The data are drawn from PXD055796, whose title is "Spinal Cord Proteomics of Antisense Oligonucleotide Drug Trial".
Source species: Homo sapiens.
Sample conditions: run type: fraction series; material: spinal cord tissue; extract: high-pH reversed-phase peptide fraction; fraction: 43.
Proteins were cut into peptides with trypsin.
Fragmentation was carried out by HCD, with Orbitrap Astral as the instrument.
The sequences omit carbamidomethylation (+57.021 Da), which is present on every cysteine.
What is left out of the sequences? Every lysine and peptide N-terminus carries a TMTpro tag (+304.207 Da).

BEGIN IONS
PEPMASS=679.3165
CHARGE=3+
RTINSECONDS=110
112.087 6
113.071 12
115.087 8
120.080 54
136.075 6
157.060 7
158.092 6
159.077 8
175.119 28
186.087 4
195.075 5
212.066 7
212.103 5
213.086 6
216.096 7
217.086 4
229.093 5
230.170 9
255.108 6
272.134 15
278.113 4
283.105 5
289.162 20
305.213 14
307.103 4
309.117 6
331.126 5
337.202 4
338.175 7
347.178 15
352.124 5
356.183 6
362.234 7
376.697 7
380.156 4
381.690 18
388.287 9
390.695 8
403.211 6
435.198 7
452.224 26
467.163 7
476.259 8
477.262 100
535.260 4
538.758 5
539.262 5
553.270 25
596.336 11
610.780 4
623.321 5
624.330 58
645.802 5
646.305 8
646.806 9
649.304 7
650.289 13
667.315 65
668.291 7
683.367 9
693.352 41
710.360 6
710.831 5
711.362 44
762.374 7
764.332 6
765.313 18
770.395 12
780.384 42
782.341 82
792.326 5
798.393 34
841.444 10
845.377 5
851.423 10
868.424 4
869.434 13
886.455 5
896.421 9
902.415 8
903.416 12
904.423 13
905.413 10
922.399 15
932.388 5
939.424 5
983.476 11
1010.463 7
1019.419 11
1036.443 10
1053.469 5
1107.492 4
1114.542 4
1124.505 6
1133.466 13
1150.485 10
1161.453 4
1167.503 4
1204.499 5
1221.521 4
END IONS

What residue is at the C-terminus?
It is arginine (R).

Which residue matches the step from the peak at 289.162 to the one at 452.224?
Measured gap 163.062 versus residue mass 163.063: a match to tyrosine (Y).

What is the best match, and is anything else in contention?
GDFSSANNR[Deamidated]DNTYNR [highly likely, 90%]

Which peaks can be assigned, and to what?
175.119 y1, 289.162 y2, 452.224 y3, 553.270 y4, 667.315 y5, 782.341 y6, 939.424 y7, 1053.469 y8, 1167.503 y9, 362.234 b1, 477.262 b2, 624.330 b3, 711.362 b4, 798.393 b5, 869.434 b6, 983.476 b7, 158.092 y1-NH3, 272.134 y2-NH3, 435.198 y3-NH3, 535.260 y4-H2O, 649.304 y5-H2O, 650.289 y5-NH3, 764.332 y6-H2O, 765.313 y6-NH3, 922.399 y7-NH3, 1036.443 y8-NH3, 1150.485 y9-NH3, 1221.521 y10-NH3, 693.352 b4-H2O, 780.384 b5-H2O, 851.423 b6-H2O, 596.336 a3, 683.367 a4, 770.395 a5, 159.077 int(SA), 186.087 int(AN), 216.096 int(NT), 229.093 int(NN), 278.113 int(YN), 331.126 int(DNT), 112.087 imm. R-NH3, 120.080 imm. F, 136.075 imm. Y, 305.213 cleaved tag

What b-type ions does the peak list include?
b1, b2, b3, b4, b5, b6 and b7.

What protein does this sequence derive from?
Fibrinogen alpha chain (FGA, P02671), residues 115 to 129.